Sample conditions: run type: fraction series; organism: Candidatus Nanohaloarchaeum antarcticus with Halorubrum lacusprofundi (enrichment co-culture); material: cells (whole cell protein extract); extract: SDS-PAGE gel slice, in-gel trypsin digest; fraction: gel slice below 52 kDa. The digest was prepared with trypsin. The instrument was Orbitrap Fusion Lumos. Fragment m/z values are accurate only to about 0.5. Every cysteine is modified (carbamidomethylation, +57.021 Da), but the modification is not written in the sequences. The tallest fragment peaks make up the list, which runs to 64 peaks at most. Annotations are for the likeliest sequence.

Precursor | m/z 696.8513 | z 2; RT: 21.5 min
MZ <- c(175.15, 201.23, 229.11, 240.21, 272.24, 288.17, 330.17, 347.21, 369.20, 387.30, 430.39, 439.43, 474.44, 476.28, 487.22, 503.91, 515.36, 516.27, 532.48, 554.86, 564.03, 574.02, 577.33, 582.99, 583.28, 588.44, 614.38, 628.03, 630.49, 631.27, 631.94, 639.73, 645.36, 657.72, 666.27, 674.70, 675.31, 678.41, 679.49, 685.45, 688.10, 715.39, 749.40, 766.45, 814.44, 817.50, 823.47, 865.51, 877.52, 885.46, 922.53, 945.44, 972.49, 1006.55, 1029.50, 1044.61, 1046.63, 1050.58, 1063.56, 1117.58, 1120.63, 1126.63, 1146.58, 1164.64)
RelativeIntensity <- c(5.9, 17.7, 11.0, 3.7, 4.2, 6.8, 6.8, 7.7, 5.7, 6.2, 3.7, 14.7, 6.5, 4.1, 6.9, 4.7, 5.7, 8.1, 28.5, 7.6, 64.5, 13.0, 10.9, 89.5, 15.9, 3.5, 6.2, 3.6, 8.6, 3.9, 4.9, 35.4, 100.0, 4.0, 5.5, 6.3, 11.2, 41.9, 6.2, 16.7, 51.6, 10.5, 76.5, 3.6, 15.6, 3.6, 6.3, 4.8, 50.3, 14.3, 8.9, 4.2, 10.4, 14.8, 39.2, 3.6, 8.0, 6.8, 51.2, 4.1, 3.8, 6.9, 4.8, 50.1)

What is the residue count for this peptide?
Residue count: 13.

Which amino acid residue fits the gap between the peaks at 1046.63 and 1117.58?
The gap is 70.95, which matches alanine (A), residue mass 71.04.

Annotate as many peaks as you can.
175.15: y1 +R | 347.21: y3 +AT | 476.28: y4 +E | 577.33: y5 +T | 678.41: y6 +T | 749.40: y7 +A | 877.52: y8 +K | 439.43: y8++ | 1006.55: y9 +E | 503.91: y9++ | 1063.56: y10 +G | 532.48: y10++ | 1164.64: y11 +T | 582.99: y11++ | 639.73: y12++ +I | 229.11: b2 +DI | 387.30: b4 +TG | 516.27: b5 +E | 715.39: b7 +KA | 1046.63: b10 +TTE | 1117.58: b11 +A | 1146.58: y11-H2O | 574.02: y11-H2O++ | 630.49: y12-H2O++ | 369.20: b4-H2O | 1029.50: b10-NH3 | 201.23: a2 | 688.10: prec-H2O++ | 679.49: y6 13C

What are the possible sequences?
* DITGEKATTEATR - 0.99

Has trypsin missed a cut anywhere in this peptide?
Total missed: 1 (after K6).

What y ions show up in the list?
y1, y3, y4, y5, y6, y7, y8, y9, y10, y11 and y12.

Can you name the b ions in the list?
b2, b4, b5, b7, b10 and b11.

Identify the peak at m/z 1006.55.
The peak at m/z 1006.55 comes from y9, that is, the last 9 residues (EKATTEATR), charge 1+.